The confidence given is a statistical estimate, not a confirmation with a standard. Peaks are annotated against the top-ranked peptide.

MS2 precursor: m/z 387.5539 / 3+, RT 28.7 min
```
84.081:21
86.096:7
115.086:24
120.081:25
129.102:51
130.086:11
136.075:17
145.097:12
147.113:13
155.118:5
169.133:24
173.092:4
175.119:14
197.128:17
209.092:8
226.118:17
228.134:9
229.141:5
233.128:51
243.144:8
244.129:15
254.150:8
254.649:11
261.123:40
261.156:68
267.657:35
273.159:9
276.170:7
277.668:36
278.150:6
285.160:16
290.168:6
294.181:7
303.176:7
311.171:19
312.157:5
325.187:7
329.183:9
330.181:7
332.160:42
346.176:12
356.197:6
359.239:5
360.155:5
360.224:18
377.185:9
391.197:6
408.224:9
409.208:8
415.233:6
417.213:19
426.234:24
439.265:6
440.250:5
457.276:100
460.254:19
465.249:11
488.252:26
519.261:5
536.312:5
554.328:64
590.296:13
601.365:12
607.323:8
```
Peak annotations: [(147.113, "y1 +K"), (261.156, "y2 +N"), (360.224, "y3 +V"), (457.276, "y4 +P"), (229.141, "y4^2"), (554.328, "y5 +P"), (277.668, "y5^2"), (276.170, "b2 +FK"), (607.323, "b5 +PYA"), (129.102, "y1-18"), (130.086, "y1-17"), (243.144, "y2-18"), (244.129, "y2-17"), (439.265, "y4-18"), (440.250, "y4-17"), (356.197, "b3-17"), (519.261, "b4-17"), (590.296, "b5-17"), (294.181, "int. PPV"), (311.171, "int. PVN"), (332.160, "int. PYA"), (408.224, "int. PPVN"), (460.254, "int. KPYA"), (84.081, "imm. K-17"), (120.081, "imm. F"), (136.075, "imm. Y")]
Matches:
1) FKPYAPPVNK, probability 0.99
Matched intensity: 54%; Bonds covered: 6 of 9; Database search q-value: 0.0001; Species: Pisum sativum; Order not shown by the fragments: F1-K2, P3-A5

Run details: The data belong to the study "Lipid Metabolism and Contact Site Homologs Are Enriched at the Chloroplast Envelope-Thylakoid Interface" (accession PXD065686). The sample derives from Lathyrus oleraceus. Experimental condition: material: chloroplast membrane fraction; extract: sucrose gradient membrane fraction, in-gel tryptic digest. The proteins had been digested by trypsin. Analysis was carried out on Orbitrap Eclipse.